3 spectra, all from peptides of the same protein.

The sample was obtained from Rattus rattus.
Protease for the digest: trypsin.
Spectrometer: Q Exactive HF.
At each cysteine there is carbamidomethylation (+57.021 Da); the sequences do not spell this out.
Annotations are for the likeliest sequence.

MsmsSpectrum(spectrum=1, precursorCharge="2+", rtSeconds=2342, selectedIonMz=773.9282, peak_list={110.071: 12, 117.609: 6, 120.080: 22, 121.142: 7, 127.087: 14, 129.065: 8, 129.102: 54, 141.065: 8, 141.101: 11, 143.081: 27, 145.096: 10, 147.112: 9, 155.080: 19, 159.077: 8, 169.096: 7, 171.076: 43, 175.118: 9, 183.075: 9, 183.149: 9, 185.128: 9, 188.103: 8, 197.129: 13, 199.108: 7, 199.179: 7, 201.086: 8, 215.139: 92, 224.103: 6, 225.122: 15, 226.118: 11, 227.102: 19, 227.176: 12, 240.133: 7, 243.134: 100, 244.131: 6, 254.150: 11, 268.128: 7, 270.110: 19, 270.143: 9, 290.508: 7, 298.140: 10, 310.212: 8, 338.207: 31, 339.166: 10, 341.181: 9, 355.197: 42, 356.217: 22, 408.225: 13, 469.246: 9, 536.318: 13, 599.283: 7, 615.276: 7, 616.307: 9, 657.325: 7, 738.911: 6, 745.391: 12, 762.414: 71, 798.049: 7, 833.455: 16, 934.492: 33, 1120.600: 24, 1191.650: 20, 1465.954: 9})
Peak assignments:
| m/z | ion |
|---|---|
| 147.112 | y1 |
| 408.225 | y3 |
| 536.318 | y4 |
| 762.414 | y6 |
| 833.455 | y7 |
| 934.492 | y8 |
| 1120.600 | y10 |
| 243.134 | b2 |
| 356.217 | b3 |
| 129.102 | y1-H2O |
| 745.391 | y6-NH3 |
| 225.122 | b2-H2O |
| 338.207 | b3-H2O |
| 215.139 | a2 |
| 141.065 | int. AS-H2O |
| 141.101 | int. AP-CO |
| 159.077 | int. AS |
| 169.096 | int. AP |
| 185.128 | int. LA |
| 199.108 | int. PE-CO |
| 199.179 | int. LL-CO |
| 227.102 | int. PE |
| 227.176 | int. LL |
| 270.143 | int. TAP |
| 298.140 | int. APE |
| 355.197 | int. PEK |
| 616.307 | int. PEKNF |
| 120.080 | imm. F |
Best match: ELLASVTAPEKNFK
ID confidence: 0.99

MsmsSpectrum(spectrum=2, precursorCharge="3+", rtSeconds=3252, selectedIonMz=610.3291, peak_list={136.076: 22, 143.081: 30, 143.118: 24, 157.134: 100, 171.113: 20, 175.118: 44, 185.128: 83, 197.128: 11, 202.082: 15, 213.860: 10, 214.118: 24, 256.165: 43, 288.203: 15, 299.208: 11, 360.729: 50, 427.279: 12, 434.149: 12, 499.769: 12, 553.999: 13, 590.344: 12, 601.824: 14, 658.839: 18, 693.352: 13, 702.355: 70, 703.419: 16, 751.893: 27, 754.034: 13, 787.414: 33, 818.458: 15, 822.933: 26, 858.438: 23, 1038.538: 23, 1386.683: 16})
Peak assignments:
| m/z | ion |
|---|---|
| 175.118 | y1 |
| 288.203 | y2 |
| 360.729 | y5²⁺ |
| 499.769 | y7²⁺ |
| 601.824 | y9²⁺ |
| 658.839 | y10²⁺ |
| 702.355 | y11²⁺ |
| 751.893 | y12²⁺ |
| 787.414 | y13²⁺ |
| 822.933 | y14²⁺ |
| 858.438 | y15²⁺ |
| 185.128 | b2 |
| 256.165 | b3 |
| 427.279 | y3-NH3 |
| 590.344 | y4-NH3 |
| 703.419 | y5-NH3 |
| 818.458 | y6-NH3 |
| 1038.538 | y8-NH3 |
| 1386.683 | y11-NH3 |
| 693.352 | y11-H2O²⁺ |
| 157.134 | a2 |
| 143.081 | int. AA |
| 143.118 | int. AV-CO |
| 171.113 | int. AV |
| 202.082 | int. SN |
| 214.118 | int. AAA |
| 136.076 | imm. Y |
Best match: LAAAVSNFGYDLYRLR
ID confidence: 0.99

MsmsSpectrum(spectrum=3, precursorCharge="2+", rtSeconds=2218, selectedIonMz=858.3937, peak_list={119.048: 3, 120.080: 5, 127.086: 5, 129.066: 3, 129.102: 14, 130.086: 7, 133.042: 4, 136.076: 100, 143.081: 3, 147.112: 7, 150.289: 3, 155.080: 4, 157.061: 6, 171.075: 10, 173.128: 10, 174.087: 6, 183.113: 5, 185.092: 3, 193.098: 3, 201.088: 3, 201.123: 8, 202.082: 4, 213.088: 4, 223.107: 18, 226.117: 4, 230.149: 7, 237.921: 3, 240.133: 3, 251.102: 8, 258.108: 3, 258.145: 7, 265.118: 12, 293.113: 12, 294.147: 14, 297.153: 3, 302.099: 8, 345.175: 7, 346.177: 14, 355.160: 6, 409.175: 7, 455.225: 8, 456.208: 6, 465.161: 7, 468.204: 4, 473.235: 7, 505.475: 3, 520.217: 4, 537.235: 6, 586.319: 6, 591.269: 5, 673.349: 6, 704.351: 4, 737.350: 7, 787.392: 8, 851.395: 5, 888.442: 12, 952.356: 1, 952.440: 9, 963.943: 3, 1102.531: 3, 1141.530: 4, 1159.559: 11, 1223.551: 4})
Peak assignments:
| m/z | ion |
|---|---|
| 147.112 | y1 |
| 294.147 | y2 |
| 409.175 | y3 |
| 537.235 | y4 |
| 737.350 | y6 |
| 851.395 | y7 |
| 952.440 | y8 |
| 1223.551 | y11 |
| 201.123 | b2 |
| 129.102 | y1-H2O |
| 130.086 | y1-NH3 |
| 230.149 | y2-CH4SO |
| 345.175 | y3-CH4SO |
| 473.235 | y4-CH4SO |
| 586.319 | y5-CH4SO |
| 673.349 | y6-CH4SO |
| 787.392 | y7-CH4SO |
| 888.442 | y8-CH4SO |
| 468.204 | y8-NH3²⁺ |
| 1102.531 | y10-CH4SO |
| 1159.559 | y11-CH4SO |
| 183.113 | b2-H2O |
| 346.177 | b3-H2O |
| 173.128 | a2 |
| 174.087 | int. NS-CO |
| 202.082 | int. NS |
| 223.107 | int. SY-CO |
| 251.102 | int. SY |
| 265.118 | int. YE-CO |
| 293.113 | int. YE |
| 302.099 | int. EGD |
| 465.161 | int. YEGD |
| 136.076 | imm. Y |
Best match: LSYEGDVTNSLQDM(ox)K
ID confidence: 0.99

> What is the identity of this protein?
Alpha-2 antiplasmin (Serpinf1, Q68G45, Rattus norvegicus).

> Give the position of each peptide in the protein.
LAAAVSNFGYDLYRLR (54-69), ELLASVTAPEKNFK (124-137), LSYEGDVTNSLQDMK (319-333).

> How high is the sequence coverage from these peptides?
Covered: 45 of 418 residues = 11%.